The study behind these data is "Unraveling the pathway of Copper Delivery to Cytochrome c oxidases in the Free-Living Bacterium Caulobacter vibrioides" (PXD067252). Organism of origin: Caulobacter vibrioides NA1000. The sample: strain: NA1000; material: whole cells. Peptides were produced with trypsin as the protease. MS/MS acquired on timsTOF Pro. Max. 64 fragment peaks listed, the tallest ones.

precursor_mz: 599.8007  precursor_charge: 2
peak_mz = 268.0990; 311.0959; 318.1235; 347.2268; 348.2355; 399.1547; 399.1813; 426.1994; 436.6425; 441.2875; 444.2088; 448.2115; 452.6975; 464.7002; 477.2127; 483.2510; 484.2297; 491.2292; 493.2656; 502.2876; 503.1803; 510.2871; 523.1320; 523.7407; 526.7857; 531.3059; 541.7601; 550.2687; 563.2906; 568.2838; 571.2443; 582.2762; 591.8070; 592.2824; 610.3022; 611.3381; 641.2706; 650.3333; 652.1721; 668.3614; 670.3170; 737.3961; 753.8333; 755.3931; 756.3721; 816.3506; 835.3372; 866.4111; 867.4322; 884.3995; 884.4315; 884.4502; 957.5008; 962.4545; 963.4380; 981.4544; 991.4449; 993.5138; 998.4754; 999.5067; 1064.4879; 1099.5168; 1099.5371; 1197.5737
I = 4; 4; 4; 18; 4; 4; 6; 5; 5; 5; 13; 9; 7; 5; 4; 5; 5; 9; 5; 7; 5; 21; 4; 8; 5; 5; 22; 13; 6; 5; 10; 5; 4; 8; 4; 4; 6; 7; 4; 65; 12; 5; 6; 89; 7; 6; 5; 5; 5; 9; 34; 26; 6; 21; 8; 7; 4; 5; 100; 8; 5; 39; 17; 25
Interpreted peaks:
y(3)+	347.2268
y(4)+	510.2871
y(5)+	611.3381
y(6)+	668.3614
y(7)+	755.3931
y(8)+	884.4315
y(9)+	998.4754
y(10)+	1099.5168
y(10)++	550.2687
b(4)+	444.2088
y(4)-NH3+	493.2656
y(8)-H2O+	866.4111
y(9)-NH3+	981.4544
y(9)-NH3++	491.2292
y(10)-NH3++	541.7601
b(4)-H2O+	426.1994
b(6)-NH3+	571.2443
b(8)-NH3+	835.3372
What it could be:
1) VTNESGTYSLK [0.99]
Precursor error: -0.7 ppm
Cleavages seen: 8 of 10
From protein: Flagellar hook protein FlgE (flgE, P35806)
Residues: 523-533
Measured neutral mass: 1197.587 Da